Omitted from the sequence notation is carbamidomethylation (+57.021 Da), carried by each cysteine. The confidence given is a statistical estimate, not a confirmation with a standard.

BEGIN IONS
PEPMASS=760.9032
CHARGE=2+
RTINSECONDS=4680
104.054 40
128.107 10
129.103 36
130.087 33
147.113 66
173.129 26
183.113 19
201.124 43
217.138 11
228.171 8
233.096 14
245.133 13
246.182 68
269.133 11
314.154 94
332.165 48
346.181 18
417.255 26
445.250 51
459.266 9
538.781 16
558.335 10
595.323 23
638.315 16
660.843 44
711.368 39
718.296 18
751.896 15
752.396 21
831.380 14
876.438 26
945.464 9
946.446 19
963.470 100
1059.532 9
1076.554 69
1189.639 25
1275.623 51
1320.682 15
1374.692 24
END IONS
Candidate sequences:
  VTMLISGRCQEVK (99%)
Molecular formula: C63H113N19O20S2
Calculated mass: 1519.7851 Da
Cleavages seen: 8 of 12
Protein: Lipocalin-1 (LCN1, P31025)
Organism: Homo sapiens
Neutral mass: 1519.792 Da
Residues whose order the peaks leave open: G7-E11
Annotation: 963.470 y(8), 314.154 b(3)-H2O, 1076.554 y(9), 246.182 y(2), 147.113 y(1), 1275.623 b(11), 445.250 b(4), 332.165 b(3), 660.843 y(11)++, 201.124 b(2), 104.054 imm. M, 711.368 y(12)++, 129.103 y(1)-H2O, 130.087 y(1)-NH3, 173.129 a(2), 876.438 y(7), 417.255 a(4), 1189.639 y(10), 1374.692 b(12), 595.323 y(10)++, 752.396 p-NH3++, 183.113 b(2)-H2O, 946.446 y(8)-NH3, 346.181 TML internal, 638.315 b(11)++, 538.781 y(9)++, 751.896 p-H2O++, 1320.682 y(11), 233.096 TM internal, 245.133 ML internal, 217.138 ML-CO internal, 558.335 b(5), 945.464 y(8)-H2O, 1059.532 y(9)-NH3, 459.266 TMLI internal, 228.171 y(2)-H2O

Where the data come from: The sample originates from Homo sapiens. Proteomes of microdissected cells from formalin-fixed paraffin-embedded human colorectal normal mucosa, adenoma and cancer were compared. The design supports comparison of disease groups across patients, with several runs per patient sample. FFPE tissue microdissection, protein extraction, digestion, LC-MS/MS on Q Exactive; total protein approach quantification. The sample: material: colorectal tissue, microdissected cells (FFPE); clinical group: cancer. The protein sample was treated with trypsin for digestion. Which fragmentation method? HCD.